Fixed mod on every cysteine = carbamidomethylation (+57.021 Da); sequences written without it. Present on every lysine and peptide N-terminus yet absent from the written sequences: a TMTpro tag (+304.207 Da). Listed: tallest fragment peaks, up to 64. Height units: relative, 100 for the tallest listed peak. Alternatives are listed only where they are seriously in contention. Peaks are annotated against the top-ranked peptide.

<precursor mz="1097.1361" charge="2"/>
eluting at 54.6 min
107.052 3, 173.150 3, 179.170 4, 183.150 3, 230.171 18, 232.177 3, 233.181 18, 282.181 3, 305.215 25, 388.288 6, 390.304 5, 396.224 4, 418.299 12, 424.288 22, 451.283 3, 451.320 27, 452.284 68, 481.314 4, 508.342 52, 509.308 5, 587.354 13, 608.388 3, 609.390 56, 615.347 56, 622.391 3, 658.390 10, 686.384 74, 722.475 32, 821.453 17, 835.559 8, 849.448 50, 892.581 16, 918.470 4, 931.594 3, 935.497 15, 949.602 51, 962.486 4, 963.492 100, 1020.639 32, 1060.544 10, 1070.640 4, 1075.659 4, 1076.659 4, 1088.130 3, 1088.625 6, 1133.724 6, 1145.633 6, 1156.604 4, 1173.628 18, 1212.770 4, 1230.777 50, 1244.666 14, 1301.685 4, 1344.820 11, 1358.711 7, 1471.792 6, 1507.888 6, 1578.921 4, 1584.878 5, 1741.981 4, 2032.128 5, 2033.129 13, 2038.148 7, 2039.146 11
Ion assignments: 282.181 (int PLA); 305.215 (tag ion); 396.224 (int NPLA); 424.288 (a1+); 451.320 (y1+); 452.284 (b1+); 508.342 (y2+); 509.308 (int PLAGGL); 587.354 (a2+); 609.390 (y3+); 615.347 (b2+); 658.390 (a3+); 686.384 (b3+); 722.475 (y4+); 821.453 (a4+); 835.559 (y5+); 849.448 (b4+); 892.581 (y6+); 931.594 (y7-H2O+); 935.497 (a5+); 949.602 (y7+); 963.492 (b5+); 1020.639 (y8+); 1060.544 (b6+); 1088.130 (precursor-H2O++); 1088.625 (precursor-NH3++); 1133.724 (y9+); 1145.633 (a7+); 1156.604 (b7-NH3+); 1173.628 (b7+); 1212.770 (y10-H2O+); 1230.777 (y10+); 1244.666 (b8+); 1301.685 (b9+); 1344.820 (y11+); 1358.711 (b10+); 1471.792 (b11+); 1507.888 (y12+); 1578.921 (y13+); 1584.878 (b12+); 1741.981 (y14+)
Ranked matches:
1) FYAYNPLAGGLLTGK | 99%
Modified residues: only the fixed ones | Formula: C92[13C]14H163N19[15N]4O26 | Matched intensity: 86% | Cleavages seen: 14 of 14 | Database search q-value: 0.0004

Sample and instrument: The sample under study is from Homo sapiens. Digestion protease: trypsin. These are HCD spectra acquired on Q Exactive HF.